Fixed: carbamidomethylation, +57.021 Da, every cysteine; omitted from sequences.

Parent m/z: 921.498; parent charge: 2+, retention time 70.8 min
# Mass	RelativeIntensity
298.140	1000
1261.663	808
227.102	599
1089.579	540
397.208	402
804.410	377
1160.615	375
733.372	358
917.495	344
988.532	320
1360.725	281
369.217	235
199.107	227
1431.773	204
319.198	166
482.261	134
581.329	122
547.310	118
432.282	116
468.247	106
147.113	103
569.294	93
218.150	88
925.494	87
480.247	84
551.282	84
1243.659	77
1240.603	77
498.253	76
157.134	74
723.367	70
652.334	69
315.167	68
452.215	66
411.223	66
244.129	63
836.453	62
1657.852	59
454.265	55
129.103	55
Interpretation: LAPEAVTATALAGEDITAK, 0.99
Mods: none | Chemical formula: C80H136N20O29 | Theoretical neutral mass: 1840.9782 Da | Bond coverage: 15 of 18 | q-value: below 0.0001 | Source protein: Phosphoglucomutase, alpha-D-glucose phosphate-specific (pgm, A0A4Y4BDR8) | Observed mass: 1840.981 Da | Residues the ladder does not order: L1-A2, P3-E4, G13-E14
Fragment assignments: y1 (147.113), y2 (218.150), y3 (319.198), y4 (432.282), y5 (547.310), y7 (733.372), y8 (804.410), y9 (917.495), y10 (988.532), y11 (1089.579), y12 (1160.615), y13 (1261.663), y14 (1360.725), y15 (1431.773), y17 (1657.852), b4 (411.223), b5 (482.261), b6 (581.329), b10 (925.494), y1-H2O (129.103), y13-H2O (1243.659), b9-H2O (836.453), a2 (157.134), a5 (454.265), int PE-CO (199.107), int PE (227.102), int ATA (244.129), int APE (298.140), int PEAV (397.208), int PEAVT (498.253), int PEAVTA (569.294)

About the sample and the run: Sample: Microbacterium sp. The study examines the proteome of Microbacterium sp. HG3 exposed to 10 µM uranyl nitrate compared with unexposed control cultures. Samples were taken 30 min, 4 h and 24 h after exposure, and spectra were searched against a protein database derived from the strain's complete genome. The sample: strain: HG3. Protease: trypsin. MS used: Q Exactive HF.